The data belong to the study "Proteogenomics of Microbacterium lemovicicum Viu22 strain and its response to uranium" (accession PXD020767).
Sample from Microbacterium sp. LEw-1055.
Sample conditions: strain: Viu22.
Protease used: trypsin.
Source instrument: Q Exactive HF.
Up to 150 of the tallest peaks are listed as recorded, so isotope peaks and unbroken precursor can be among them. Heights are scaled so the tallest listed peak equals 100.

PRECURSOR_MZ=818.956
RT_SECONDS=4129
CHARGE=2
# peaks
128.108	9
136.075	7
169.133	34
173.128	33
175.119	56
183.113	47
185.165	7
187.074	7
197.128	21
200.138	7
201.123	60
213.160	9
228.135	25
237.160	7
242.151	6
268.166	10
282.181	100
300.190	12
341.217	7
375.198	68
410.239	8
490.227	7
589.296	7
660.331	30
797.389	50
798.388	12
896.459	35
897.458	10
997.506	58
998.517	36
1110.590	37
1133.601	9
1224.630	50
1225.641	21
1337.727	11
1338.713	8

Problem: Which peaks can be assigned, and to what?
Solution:
| m/z | ion |
|---|---|
| 173.128 | a2+ |
| 175.119 | y1+ |
| 183.113 | b2-H2O+ |
| 185.165 | int VL-CO |
| 200.138 | int LN-CO |
| 201.123 | b2+ |
| 213.160 | int VL |
| 228.135 | int LN |
| 282.181 | b3-H2O+ |
| 300.190 | b3+ |
| 341.217 | int LNL |
| 375.198 | y3+ |
| 490.227 | y4+ |
| 589.296 | y5+ |
| 660.331 | y6+ |
| 797.389 | y7+ |
| 798.388 | y7+ isotope |
| 896.459 | y8+ |
| 897.458 | y8+ isotope |
| 997.506 | y9+ |
| 998.517 | y9+ isotope |
| 1110.590 | y10+ |
| 1224.630 | y11+ |
| 1225.641 | y11+ isotope |
| 1337.727 | y12+ |

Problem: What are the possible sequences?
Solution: VTVLNLTVHAVDAER
Confidence: secure